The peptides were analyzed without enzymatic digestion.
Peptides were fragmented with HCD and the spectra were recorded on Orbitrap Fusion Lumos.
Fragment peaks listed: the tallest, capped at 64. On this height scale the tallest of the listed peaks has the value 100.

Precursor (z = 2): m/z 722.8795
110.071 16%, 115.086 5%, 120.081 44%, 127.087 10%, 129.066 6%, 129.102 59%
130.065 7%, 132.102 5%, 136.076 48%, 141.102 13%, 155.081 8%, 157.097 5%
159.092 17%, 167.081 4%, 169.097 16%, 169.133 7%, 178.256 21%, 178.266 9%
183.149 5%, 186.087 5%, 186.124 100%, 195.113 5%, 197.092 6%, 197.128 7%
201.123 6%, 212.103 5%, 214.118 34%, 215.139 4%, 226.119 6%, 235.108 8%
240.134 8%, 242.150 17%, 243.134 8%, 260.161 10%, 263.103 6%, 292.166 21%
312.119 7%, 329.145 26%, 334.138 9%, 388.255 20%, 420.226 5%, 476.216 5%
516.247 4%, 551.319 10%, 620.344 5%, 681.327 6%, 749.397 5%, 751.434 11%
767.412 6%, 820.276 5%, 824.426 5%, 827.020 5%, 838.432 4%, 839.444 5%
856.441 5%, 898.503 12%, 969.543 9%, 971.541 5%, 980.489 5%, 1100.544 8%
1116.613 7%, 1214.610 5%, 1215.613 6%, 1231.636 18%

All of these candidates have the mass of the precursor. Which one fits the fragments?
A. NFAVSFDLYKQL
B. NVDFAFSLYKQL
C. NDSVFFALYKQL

Answer: B, NVDFAFSLYKQL. Number of matched b and y ions: 4 for A, 12 for B and 4 for C.

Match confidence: 99%
Peak assignments: 132.102 is y1; 260.161 is y2; 388.255 is y3; 551.319 is y4; 751.434 is y6; 898.503 is y7; 969.543 is y8; 1116.613 is y9; 1231.636 is y10; 214.118 is b2; 329.145 is b3; 476.216 is b4; 242.150 is y2-H2O; 243.134 is y2-NH3; 1214.610 is y10-NH3; 197.092 is b2-NH3; 312.119 is b3-NH3; 186.124 is a2; 201.123 is int(SL); 235.108 is int(FS); 263.103 is int(DF); 292.166 is int(YK); 334.138 is int(DFA); 420.226 is int(YKQ); 120.081 is imm F; 136.076 is imm Y; 1215.613 is y10-NH3 M+1